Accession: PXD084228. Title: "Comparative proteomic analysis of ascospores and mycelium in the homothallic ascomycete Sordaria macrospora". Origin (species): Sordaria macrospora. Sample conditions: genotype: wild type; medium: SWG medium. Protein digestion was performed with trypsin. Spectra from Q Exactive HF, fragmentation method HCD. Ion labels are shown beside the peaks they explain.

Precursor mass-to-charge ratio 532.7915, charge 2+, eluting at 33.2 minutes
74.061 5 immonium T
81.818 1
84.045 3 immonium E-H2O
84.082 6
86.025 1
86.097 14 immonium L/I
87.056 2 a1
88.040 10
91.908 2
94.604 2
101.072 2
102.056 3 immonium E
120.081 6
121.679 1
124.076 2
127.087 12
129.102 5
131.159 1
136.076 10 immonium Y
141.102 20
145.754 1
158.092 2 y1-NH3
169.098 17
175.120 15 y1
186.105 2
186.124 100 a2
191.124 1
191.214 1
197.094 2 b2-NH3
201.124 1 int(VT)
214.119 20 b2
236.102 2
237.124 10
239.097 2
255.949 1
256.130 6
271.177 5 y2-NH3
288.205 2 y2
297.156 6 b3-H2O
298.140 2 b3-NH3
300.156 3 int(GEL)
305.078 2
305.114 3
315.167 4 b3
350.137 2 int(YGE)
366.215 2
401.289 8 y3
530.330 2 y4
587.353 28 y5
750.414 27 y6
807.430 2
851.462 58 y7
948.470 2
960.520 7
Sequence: NVTYGELLR (0.99)
Molecular formula: C47H77N13O15 | Monoisotopic mass: 1063.5662 Da | Matched intensity: 71% | Bond coverage: 7 of 8 | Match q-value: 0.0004 | Source protein: Acetyl-coenzyme A synthetase (SMACR_04207, A0A8S8ZCQ0) | Species: Sordaria macrospora | Precursor neutral mass: 1063.568 Da